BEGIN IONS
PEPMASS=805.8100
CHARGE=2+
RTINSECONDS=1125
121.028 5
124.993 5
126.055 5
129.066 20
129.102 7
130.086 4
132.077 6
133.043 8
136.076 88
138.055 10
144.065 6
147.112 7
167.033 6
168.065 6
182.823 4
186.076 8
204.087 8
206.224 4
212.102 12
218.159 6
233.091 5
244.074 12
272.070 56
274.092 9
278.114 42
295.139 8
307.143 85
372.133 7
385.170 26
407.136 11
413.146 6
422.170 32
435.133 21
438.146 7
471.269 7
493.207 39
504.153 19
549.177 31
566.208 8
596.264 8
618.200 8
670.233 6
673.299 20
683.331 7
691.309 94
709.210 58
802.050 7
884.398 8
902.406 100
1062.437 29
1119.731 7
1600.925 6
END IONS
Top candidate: (pyro)-QC(cam)YNC(cam)PNPTADC(cam)K
Probability correct: 90%
Close rivals: n/a
Modifications: cyclisation to pyroglutamate on the N-terminus, carbamidomethylation on C2, carbamidomethylation on C5 and carbamidomethylation on C12
Formula: C64H95N19O24S3
Theoretical neutral mass: 1609.5959 Da
Error: +5.9 ppm
Explained intensity: 80%
Backbone bonds with an ion: 9 of 12
Source protein: CD59 glycoprotein (CD59, P13987)
Protein positions: 27-39
Organism: Homo sapiens
Measured neutral mass: 1609.605 Da
Identified fragments: y1-H2O+ at 129.102; y1-NH3+ at 130.086; imm. C(cam) at 133.043; imm. Y at 136.076; y1+ at 147.112; internal PN at 212.102; a2+ at 244.074; b2+ at 272.070; internal YN at 278.114; y2+ at 307.143; internal NC(cam)P at 372.133; internal PTAD at 385.170; a3+ at 407.136; y3+ at 422.170; b3+ at 435.133; internal C(cam)YN at 438.146; y4+ at 493.207; b4+ at 549.177; internal PNPTAD at 596.264; y6-H2O+ at 673.299; y6+ at 691.309; b5+ at 709.210; y8-H2O+ at 884.398; y8+ at 902.406; y9+ at 1062.437

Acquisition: The biological source of the sample is Homo sapiens. Conditions of this sample: material: urine; clinical group: healthy; extract: protein fraction (ultrafiltration retentate, digested); fraction: fraction 3-5; method: LC-MS/MS, Q Exactive. MS2 fragmentation method: HCD.